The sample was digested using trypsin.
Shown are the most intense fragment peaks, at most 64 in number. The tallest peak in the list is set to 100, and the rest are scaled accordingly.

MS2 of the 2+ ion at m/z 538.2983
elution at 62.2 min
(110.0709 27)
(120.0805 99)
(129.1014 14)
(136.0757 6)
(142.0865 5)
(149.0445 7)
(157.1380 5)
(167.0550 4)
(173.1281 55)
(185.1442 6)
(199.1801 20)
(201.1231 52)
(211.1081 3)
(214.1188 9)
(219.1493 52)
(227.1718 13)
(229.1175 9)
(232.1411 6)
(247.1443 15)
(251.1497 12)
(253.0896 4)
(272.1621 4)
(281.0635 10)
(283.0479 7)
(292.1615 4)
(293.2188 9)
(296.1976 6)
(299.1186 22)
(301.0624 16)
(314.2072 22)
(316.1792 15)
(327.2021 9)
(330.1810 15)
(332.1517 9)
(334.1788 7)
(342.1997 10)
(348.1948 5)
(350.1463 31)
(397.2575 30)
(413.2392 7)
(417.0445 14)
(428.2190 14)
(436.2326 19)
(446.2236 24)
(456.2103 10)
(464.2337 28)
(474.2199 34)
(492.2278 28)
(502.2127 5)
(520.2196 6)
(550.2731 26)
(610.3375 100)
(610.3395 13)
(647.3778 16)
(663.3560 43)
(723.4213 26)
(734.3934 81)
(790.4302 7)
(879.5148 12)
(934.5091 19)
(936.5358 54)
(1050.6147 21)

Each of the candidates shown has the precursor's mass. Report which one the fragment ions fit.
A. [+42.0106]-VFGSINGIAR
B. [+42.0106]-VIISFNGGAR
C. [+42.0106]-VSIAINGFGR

Candidate C, [+42.0106]-VSIAINGFGR. b and y ions with a match: 2 for A, 2 for B and 10 for C.

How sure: 99%
Fragment ions: 232.1411 is y(2), 436.2326 is y(4), 550.2731 is y(5), 663.3560 is y(6), 734.3934 is y(7), 934.5091 is y(9), 142.0865 is b(1), 229.1175 is b(2), 342.1997 is b(3), 413.2392 is b(4), 211.1081 is b(2)-H2O, 201.1231 is a(2), 314.2072 is a(3), 272.1621 is internal SIA, 120.0805 is immonium F